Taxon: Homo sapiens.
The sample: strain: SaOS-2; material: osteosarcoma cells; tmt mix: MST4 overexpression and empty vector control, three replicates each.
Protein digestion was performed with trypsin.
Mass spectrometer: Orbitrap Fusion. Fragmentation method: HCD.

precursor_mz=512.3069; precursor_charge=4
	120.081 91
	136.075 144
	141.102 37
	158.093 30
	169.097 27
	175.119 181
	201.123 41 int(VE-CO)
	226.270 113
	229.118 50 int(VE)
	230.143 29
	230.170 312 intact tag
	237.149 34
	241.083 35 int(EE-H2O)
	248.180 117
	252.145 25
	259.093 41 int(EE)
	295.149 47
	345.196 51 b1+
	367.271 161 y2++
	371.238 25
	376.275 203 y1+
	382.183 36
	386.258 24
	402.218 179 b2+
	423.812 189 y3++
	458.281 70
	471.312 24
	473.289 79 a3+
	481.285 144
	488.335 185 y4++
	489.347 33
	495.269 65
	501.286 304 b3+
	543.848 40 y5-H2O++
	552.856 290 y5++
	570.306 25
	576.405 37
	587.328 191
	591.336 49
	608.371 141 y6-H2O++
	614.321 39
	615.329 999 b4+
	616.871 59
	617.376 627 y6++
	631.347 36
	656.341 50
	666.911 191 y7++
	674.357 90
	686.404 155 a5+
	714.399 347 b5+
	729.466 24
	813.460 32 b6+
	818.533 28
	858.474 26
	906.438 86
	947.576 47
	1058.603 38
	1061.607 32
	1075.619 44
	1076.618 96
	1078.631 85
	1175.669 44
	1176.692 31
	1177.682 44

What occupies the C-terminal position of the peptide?
Lysine (K)

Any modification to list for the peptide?
Yes, a TMT 6/10/11-plex tag on the N-terminus, a TMT 6/10/11-plex tag on K11 and a TMT 6/10/11-plex tag on K12.

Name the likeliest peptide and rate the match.
[TMT6plex]-DGVNVVEEEIK[TMT6plex]K[TMT6plex]
Confidence: very strong
Lower-ranked matches: none close